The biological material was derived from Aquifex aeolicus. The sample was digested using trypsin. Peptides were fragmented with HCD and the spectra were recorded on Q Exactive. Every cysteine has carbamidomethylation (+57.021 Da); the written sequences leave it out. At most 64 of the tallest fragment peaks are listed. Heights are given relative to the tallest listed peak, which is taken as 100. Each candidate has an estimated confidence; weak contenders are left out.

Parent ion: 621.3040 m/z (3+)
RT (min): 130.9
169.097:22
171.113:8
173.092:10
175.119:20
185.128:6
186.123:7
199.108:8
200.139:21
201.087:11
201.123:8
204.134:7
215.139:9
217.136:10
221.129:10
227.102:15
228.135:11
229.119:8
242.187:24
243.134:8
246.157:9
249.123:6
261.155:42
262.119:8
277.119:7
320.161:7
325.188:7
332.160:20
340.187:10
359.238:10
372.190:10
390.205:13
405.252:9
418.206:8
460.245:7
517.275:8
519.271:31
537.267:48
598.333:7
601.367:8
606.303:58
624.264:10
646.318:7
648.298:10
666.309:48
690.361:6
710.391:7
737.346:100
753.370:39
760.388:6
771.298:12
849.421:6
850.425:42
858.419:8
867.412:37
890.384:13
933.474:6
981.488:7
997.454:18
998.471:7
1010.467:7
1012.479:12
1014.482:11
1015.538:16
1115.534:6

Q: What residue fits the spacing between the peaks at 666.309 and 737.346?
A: The gap comes to 71.037. The residue that fits is alanine (A), residue mass 71.037.

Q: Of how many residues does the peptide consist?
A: Residues: 16.

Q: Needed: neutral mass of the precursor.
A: The value is 1860.890 Da, the product of (m/z − 1.00728) and 3.

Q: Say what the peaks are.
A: y2 +GK = 204.13; y3 +G = 261.16; y5 +FE = 537.27; y6 +E = 666.31; y7 +A = 737.35; y8 +L = 850.43; b2 +IK = 242.19; b8 = 1012.48; y2-H2O = 186.12; y4-H2O = 372.19; y6-H2O = 648.30; y9-CH4SO = 933.47; int(PAY) = 332.16; int(PAYYE) = 624.26; int(PAYYEM[+15.9949]) = 771.30

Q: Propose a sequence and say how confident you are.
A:
1. IKPAYYEM[+15.9949]LAEFEGGK (99%)
Probably co-isolated: VPSFCLPGIDEEVNER/3 at m/z 620.96, with y1 = 175.12; y3 = 418.21; y4 = 517.28; y5 = 646.32; b8 = 858.42; y7 = 890.38